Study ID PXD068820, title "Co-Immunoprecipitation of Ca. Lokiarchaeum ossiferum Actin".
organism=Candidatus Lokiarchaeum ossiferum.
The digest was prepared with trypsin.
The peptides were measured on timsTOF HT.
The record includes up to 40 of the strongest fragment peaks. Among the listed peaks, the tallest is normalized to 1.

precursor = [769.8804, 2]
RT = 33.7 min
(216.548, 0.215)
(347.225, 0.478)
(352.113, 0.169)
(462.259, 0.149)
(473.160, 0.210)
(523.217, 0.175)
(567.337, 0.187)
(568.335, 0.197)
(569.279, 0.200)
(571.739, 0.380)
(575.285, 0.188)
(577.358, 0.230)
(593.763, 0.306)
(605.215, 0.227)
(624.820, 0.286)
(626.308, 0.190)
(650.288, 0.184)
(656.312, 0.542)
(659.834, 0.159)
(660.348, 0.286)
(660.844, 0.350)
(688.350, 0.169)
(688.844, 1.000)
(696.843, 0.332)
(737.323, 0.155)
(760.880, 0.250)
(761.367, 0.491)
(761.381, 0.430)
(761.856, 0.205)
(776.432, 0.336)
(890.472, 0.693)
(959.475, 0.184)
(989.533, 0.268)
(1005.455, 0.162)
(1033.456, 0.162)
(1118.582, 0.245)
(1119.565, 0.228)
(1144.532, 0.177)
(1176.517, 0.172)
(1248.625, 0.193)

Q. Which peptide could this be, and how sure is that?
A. YGAEEVNKWDLSK, 0.99

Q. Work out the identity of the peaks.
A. {"347.225": "y3+", "462.259": "y4+", "776.432": "y6+", "890.472": "y7+", "989.533": "y8+", "1118.582": "y9+", "659.834": "y11++", "688.350": "y12++", "760.880": "parent-H2O++", "761.367": "parent-NH3++", "761.381": "parent-H2O++ M+1"}

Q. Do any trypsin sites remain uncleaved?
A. The sequence shows 1: after K8.

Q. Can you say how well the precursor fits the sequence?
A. The theoretical m/z is 769.8779, which gives an error of +3.2 ppm.

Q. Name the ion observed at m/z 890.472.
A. The ion y7+ gives the peak at m/z 890.472; it corresponds to the last 7 residues (NKWDLSK), charge 1+.